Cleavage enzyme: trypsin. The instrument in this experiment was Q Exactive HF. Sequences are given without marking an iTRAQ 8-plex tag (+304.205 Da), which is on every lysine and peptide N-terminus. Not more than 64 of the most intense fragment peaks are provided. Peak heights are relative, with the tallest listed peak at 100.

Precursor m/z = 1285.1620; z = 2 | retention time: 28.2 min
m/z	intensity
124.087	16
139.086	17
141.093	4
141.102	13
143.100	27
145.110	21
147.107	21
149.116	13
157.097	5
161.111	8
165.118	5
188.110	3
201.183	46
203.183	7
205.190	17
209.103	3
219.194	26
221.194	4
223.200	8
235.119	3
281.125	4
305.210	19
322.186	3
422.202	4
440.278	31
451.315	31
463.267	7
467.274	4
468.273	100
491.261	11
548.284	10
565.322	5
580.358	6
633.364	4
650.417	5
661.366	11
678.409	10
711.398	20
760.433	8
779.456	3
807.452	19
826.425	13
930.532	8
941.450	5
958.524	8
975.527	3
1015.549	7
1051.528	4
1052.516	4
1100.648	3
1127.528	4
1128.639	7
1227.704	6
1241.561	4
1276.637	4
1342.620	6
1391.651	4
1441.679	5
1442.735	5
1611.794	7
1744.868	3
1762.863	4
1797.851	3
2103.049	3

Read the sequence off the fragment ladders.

For the precursor at m/z 1285.1620 in charge state 2+, the neutral mass is 2568.309 Da.

From a start of water plus a proton (19.018), the y ions read from the C-terminal end:
y1 451.315: +432.297 = K(+304.21)
y2 580.358: +129.043 = E
y3 711.398: +131.040 = M
y4 826.425: +115.027 = D
y5 941.450: +115.025 = D
y6 1127.528: +186.078 = W
y7 1241.561: +114.033 = N
y8 1342.620: +101.059 = T
y? 1762.863: +420.243 = a stretch of undetermined residues
Interval from the last y ion to the full peptide (MH+): 806.45 = a stretch of undetermined residues

b fragments, read from the N-terminus, starting with one proton (1.007):
b1 468.273: +467.266 = Y with the terminal +304.21
b2 565.322: +97.049 = P
b3 678.409: +113.087 = L/I
b4 807.452: +129.043 = E
b? 1227.704: +420.252 = a stretch of undetermined residues

Result: YPLE(420.252 Da)TNWDDMEK, incomplete where a mass is shown. Any L could be I.

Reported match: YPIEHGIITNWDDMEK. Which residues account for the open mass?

Gap 420.252 -> HGII (420.249)
The whole peptide comes to 2568.314 Da, against 2568.309 measured.

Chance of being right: 0.99
Ions assigned:
m/z 305.210: cleaved tag
m/z 440.278: a1
m/z 451.315: y1
m/z 468.273: b1
m/z 565.322: b2
m/z 580.358: y2
m/z 650.417: a3
m/z 678.409: b3
m/z 711.398: y3
m/z 779.456: a4
m/z 807.452: b4
m/z 826.425: y4
m/z 941.450: y5
m/z 1051.528: y15^2
m/z 1127.528: y6
m/z 1227.704: b8
m/z 1241.561: y7
m/z 1276.637: precursor-17^2
m/z 1342.620: y8
m/z 1744.868: y12-18
m/z 1762.863: y12